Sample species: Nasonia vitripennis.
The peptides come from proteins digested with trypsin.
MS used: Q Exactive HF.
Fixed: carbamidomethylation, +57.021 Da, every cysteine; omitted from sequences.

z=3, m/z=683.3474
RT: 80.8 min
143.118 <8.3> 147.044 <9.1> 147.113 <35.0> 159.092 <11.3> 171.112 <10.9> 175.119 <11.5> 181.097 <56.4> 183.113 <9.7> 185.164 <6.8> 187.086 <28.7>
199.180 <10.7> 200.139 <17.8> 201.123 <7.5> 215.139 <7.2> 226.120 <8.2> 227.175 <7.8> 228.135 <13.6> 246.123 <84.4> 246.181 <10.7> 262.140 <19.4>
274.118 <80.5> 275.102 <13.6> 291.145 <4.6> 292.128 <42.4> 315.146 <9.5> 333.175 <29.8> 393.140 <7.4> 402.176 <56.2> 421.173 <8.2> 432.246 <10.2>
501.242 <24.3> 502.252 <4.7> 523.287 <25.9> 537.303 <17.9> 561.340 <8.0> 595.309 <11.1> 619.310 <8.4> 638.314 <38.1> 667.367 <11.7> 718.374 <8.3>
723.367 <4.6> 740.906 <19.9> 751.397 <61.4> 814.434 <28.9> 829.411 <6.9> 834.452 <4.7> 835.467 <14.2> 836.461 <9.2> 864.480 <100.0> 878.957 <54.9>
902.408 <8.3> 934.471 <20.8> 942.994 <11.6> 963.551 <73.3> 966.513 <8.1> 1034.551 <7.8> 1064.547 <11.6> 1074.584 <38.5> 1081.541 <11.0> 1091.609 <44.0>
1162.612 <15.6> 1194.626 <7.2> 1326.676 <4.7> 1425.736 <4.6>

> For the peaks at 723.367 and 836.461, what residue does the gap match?
The gap comes to 113.094. The residue that fits is leucine or isoleucine (L/I), residue mass 113.084.

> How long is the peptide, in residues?
16 residues long.

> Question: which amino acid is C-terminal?
Lysine (K).

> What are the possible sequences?
1. YQEFFLRPMIQYVADK (prob. 99%)

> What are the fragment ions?
147.113 = y1 | 262.140 = y2 | 274.118 = b2-H2O | 275.102 = b2-NH3 | 292.128 = b2 | 333.175 = y3 | 421.173 = b3 | 432.246 = y4 | 595.309 = y5 | 667.367 = y11^2+ | 718.374 = b11-H2O^2+ | 723.367 = y6 | 740.906 = y12^2+ | 814.434 = y13^2+ | 836.461 = y7 | 878.957 = y14^2+ | 934.471 = y15-NH3^2+ | 942.994 = y15^2+ | 1064.547 = y9 | 1081.541 = b8

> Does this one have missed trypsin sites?
Count: 0.